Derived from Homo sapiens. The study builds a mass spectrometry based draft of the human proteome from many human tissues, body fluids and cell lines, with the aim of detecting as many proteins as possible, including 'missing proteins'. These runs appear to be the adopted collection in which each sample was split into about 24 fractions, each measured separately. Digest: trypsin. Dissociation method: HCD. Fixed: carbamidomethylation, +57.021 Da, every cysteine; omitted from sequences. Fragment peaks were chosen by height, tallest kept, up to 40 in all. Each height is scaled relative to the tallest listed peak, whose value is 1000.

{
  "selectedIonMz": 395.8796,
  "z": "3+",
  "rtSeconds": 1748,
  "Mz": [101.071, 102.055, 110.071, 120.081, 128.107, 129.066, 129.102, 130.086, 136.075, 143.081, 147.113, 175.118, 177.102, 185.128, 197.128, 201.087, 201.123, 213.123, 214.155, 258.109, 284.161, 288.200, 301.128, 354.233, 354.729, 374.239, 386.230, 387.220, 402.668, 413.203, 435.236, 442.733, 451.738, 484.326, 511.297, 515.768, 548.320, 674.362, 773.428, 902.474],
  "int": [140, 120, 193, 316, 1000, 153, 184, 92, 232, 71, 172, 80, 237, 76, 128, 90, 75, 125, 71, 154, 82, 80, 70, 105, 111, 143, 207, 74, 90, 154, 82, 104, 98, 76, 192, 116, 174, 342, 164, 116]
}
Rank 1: (ac)-IGAEVYHNLK
How sure: confident
Elemental formula: C54H84N14O16
Calculated monoisotopic mass: 1184.6190 Da
Precursor error: -1.7 ppm
Cleavages seen: 8 of 9
Source protein: Alpha-enolase (ENO1, P06733)
Protein positions: 184-193
Protein's organism: Homo sapiens
Measured neutral mass: 1184.617 Da
Order not fixed by the main ion series: N8-L9
Assigned peaks: 101.07 is internal GA-CO | 102.06 is Imm-E | 110.07 is Imm-H | 128.11 is a1 | 129.07 is internal GA | 129.10 is y1-H2O | 130.09 is y1-NH3 | 136.08 is Imm-Y | 147.11 is y1 | 185.13 is a2 | 201.09 is internal AE | 213.12 is b2 | 258.11 is internal GAE | 284.16 is b3 | 301.13 is internal YH | 374.24 is y3 | 387.22 is y6++ | 413.20 is b4 | 442.73 is y7-H2O++ | 451.74 is y7++ | 511.30 is y4 | 515.77 is y9++ | 674.36 is y5 | 773.43 is y6 | 902.47 is y7